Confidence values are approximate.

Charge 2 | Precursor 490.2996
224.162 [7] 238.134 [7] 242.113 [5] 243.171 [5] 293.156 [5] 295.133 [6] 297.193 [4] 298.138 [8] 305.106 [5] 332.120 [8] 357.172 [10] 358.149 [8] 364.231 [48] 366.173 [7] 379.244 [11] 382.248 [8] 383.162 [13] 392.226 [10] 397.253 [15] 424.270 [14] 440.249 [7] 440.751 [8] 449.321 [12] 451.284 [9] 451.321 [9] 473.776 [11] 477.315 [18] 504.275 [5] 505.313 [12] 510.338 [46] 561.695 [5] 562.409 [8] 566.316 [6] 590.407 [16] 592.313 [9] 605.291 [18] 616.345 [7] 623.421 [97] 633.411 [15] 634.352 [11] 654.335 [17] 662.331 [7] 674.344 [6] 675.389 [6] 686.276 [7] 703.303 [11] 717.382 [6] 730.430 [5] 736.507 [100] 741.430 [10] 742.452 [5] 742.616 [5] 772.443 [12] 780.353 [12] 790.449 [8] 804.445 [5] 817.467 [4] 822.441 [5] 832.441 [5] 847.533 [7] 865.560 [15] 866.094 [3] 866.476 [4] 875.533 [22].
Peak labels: 736.507 is y6; 623.421 is y5; 364.231 is int(LLH); 510.338 is y4; 477.315 is int(LLLH); 397.253 is y3; 865.560 is y7; 424.270 is y7-H2O^2+; 379.244 is y3-H2O; 357.172 is b3; 847.533 is y7-H2O; 566.316 is b5-NH3; 243.171 is y2-NH3
Top candidate: NELLLHLK - confident, 99%
Modified residues: none | Precursor error: -1.6 ppm | Share of listed intensity explained: 48% | Backbone bonds with an ion: 5 of 7 | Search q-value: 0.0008 | Protein match: Ras association domain-containing protein 2 (RASSF2, P50749) | Location: 21-28 | Species: Homo sapiens | Observed mass: 978.585 Da | Residues whose order the peaks leave open: H6-K8

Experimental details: The sample was prepared from Homo sapiens. For digestion, trypsin was used. The instrument was timsTOF Pro. Peaks come from MaxQuant's processed lists, in which most multiply charged fragments are given as 1+.